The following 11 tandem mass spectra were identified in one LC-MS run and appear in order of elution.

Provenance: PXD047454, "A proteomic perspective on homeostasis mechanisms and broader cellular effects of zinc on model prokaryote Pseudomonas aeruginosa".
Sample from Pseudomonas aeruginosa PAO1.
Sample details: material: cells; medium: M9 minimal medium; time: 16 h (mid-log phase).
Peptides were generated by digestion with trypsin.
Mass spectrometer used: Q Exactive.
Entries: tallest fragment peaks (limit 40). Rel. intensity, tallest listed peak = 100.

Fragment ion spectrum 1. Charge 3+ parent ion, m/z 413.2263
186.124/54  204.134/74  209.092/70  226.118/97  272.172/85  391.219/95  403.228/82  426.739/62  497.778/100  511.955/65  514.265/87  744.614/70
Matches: {"DKAAAHLQAGAGK": "strong"}
Molecular formula: C52H88N18O17
Theoretical neutral mass: 1236.6575 Da
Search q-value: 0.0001
Taxon: Pseudomonas aeruginosa
Neutral mass: 1236.657 Da
Peaks accounted for: y11²⁺ = 497.778, b2-H2O = 226.118, y8²⁺ = 391.219, y6-NH3 = 514.265, y5 = 403.228, y2 = 204.134, y9²⁺ = 426.739, y2-H2O = 186.124

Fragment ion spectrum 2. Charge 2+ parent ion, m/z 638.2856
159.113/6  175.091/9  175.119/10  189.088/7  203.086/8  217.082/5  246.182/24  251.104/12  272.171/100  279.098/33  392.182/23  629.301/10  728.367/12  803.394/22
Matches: {"MASEEVGNADPR": "strong"}
Molecular formula: C50H82N16O21S
Theoretical neutral mass: 1274.5561 Da
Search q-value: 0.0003
Taxon: Pseudomonas aeruginosa
Neutral mass: 1274.557 Da
Peaks accounted for: y2 = 272.171, y7 = 728.367, y1 = 175.119, y6 = 629.301, a2 = 175.091, b2 = 203.086, internal-SE-CO = 189.088, internal-SE = 217.082

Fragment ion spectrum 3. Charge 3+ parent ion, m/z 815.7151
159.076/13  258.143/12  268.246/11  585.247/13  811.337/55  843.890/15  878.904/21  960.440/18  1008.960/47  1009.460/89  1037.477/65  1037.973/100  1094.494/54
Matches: {"TGVNGPYAYRPGTQTAPEYSC[Carbamidomethyl]R": "strong"}
Molecular formula: C105H157N31O35S
Theoretical neutral mass: 2444.1179 Da
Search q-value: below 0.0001
Taxon: Pseudomonas aeruginosa
Neutral mass: 2444.123 Da
Peaks accounted for: y18²⁺ iso1 = 1037.973, y17²⁺ iso1 = 1009.460, y18²⁺ = 1037.477, y6 = 811.337, y19²⁺ = 1094.494, y17²⁺ = 1008.960, y15²⁺ = 878.904, y16²⁺ = 960.440, y4 = 585.247, b2 = 159.076, b3 = 258.143

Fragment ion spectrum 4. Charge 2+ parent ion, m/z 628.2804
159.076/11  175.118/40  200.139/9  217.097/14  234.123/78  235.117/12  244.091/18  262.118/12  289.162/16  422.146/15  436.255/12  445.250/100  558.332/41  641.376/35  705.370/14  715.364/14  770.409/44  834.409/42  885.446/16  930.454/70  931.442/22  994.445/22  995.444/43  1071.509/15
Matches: {"NFC[Carbamidomethyl]EM[Oxidation]IGVNR": "very strong"}
Molecular formula: C51H82N16O17S2
Theoretical neutral mass: 1254.5485 Da
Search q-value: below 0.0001
Taxon: Pseudomonas aeruginosa
Neutral mass: 1254.546 Da
Peaks accounted for: y4 = 445.250, a2 = 234.123, y7-CH4SO = 770.409, y7 = 834.409, y5 = 558.332, y1 = 175.118, y8 = 994.445, y2 = 289.162, b3 = 422.146, y6 = 705.370, b2 = 262.118

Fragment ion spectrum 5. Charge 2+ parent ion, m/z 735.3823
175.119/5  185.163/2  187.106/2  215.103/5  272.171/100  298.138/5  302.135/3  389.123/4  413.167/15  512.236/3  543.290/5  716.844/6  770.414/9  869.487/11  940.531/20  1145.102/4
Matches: {"ESVDVAVNLGVDPR": "strong"}
Molecular formula: C62H104N18O23
Theoretical neutral mass: 1468.7522 Da
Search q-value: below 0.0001
Taxon: Pseudomonas aeruginosa
Neutral mass: 1468.750 Da
Peaks accounted for: y2 = 272.171, y9 = 940.531, b4-H2O = 413.167, y8 = 869.487, y7 = 770.414, internal-VD = 215.103, b3-H2O = 298.138, y1 = 175.119, y5 = 543.290, b5-H2O = 512.236, internal-SVD = 302.135, internal-SV = 187.106

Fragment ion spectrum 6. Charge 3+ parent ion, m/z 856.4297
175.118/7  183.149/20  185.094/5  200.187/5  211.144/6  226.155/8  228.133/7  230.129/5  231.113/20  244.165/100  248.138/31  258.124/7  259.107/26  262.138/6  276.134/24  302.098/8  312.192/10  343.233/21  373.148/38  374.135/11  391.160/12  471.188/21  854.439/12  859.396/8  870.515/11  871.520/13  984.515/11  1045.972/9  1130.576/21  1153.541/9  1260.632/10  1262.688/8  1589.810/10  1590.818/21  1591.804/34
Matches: {"QFDPLTGTPLTHEAC[Carbamidomethyl]DQLTVVPK": "strong"}
Molecular formula: C113H179N29O37S
Theoretical neutral mass: 2566.2737 Da
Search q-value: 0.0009
Taxon: Pseudomonas aeruginosa
Neutral mass: 2566.267 Da
Peaks accounted for: y2 = 244.165, b3-H2O = 373.148, a2 = 248.138, b2-NH3 = 259.107, b2 = 276.134, y3 = 343.233, y10 = 1130.576, b4-NH3 = 471.188, internal-PL-CO = 183.149, b3 = 391.160, y15²⁺ = 854.439, b3-NH3 = 374.135, internal-PLT = 312.192, y2-H2O = 226.155, b2-H2O = 258.124, internal-PL = 211.144

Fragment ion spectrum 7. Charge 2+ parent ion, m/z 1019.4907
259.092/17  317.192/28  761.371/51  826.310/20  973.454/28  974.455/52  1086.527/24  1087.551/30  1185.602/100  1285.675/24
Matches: {"YGGEEFAVVLPDTDLDAAR": "strong"}
Molecular formula: C90H136N22O32
Theoretical neutral mass: 2036.9691 Da
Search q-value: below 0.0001
Taxon: Pseudomonas aeruginosa
Neutral mass: 2036.967 Da
Peaks accounted for: y11 = 1185.602, y7 = 761.371, y9 = 973.454, y3 = 317.192, y10 = 1086.527, internal-EE = 259.092

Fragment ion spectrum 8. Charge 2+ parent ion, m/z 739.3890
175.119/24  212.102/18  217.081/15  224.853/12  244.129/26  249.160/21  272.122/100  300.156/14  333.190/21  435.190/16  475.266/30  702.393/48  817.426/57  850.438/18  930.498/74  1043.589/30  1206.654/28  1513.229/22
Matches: {"DGVYLLDGGLAAWK": "very strong"}
Molecular formula: C69H104N16O20
Theoretical neutral mass: 1476.7613 Da
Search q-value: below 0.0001
Taxon: Pseudomonas aeruginosa
Neutral mass: 1476.763 Da
Peaks accounted for: b3 = 272.122, y9 = 930.498, y8 = 817.426, y7 = 702.393, y10 = 1043.589, y4 = 475.266, y11 = 1206.654, a3 = 244.129, y2 = 333.190, b4 = 435.190

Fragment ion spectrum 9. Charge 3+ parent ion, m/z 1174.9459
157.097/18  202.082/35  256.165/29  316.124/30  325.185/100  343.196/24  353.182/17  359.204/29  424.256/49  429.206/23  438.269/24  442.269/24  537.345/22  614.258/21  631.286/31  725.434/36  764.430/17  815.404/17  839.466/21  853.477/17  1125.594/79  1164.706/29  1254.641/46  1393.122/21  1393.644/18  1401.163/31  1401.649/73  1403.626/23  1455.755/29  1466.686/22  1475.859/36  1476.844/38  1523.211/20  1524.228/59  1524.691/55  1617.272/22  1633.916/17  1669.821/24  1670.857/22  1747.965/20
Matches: {"NSNIMAIAPTATIANITGVSQSIEPTYQNLYVK": "strong"}
Molecular formula: C155H252N40O51S
Theoretical neutral mass: 3521.8076 Da
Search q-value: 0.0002
Taxon: Pseudomonas aeruginosa
Neutral mass: 3521.816 Da
Peaks accounted for: y9 = 1125.594, y10 = 1254.641, b2 = 202.082, b6 = 631.286, b3 = 316.124, internal-AIA = 256.165, y14 = 1669.821, b4 = 429.206, b6-NH3 = 614.258, b8 = 815.404, y6 = 764.430

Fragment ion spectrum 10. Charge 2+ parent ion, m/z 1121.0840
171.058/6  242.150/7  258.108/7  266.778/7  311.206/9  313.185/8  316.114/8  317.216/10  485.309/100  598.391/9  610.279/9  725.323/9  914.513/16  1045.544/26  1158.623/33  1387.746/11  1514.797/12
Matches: {"AGIAAEDVQEVIMGC[Carbamidomethyl]VLPAGLK": "strong"}
Molecular formula: C97H165N25O31S2
Theoretical neutral mass: 2240.1545 Da
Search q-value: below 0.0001
Taxon: Pseudomonas aeruginosa
Neutral mass: 2240.153 Da
Peaks accounted for: y5 = 485.309, y11 = 1158.623, y10 = 1045.544, y9 = 914.513, y14 = 1514.797, y3 = 317.216, y6 = 598.391, b7-H2O = 610.279, internal-AED = 316.114, b4 = 313.185, internal-QE = 258.108, b3 = 242.150

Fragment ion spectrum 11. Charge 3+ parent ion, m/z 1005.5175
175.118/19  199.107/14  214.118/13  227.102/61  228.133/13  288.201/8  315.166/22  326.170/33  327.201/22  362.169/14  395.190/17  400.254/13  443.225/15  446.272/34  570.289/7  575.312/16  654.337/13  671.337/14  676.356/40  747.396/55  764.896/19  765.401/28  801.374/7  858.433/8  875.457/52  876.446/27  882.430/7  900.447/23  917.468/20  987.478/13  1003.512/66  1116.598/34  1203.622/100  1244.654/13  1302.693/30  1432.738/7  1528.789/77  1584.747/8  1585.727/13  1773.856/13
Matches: {"ISNLQDFVLNVDQPEVSLQQATESALR": "very strong"}
Molecular formula: C130H212N36O46
Theoretical neutral mass: 3013.5356 Da
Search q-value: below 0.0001
Taxon: Pseudomonas aeruginosa
Neutral mass: 3013.531 Da
Peaks accounted for: y11 = 1203.622, y14 = 1528.789, y9 = 1003.512, internal-PE = 227.102, y7 = 747.396, y8 = 875.457, y6 = 676.356, y10 = 1116.598, y4 = 446.272, internal-PEV = 326.170, y12 = 1302.693, y14²⁺ iso1 = 765.401, b8-NH3 = 900.447, b3 = 315.166, internal-VLN = 327.201, b8 = 917.468, y1 = 175.118, y14²⁺ = 764.896, y5 = 575.312, internal-SNLQ = 443.225, b6 = 671.337, internal-PE-CO = 199.107, internal-DFV = 362.169, internal-NV = 214.118, internal-NL = 228.133, y2 = 288.201, y8-NH3 = 858.433, b7-NH3 = 801.374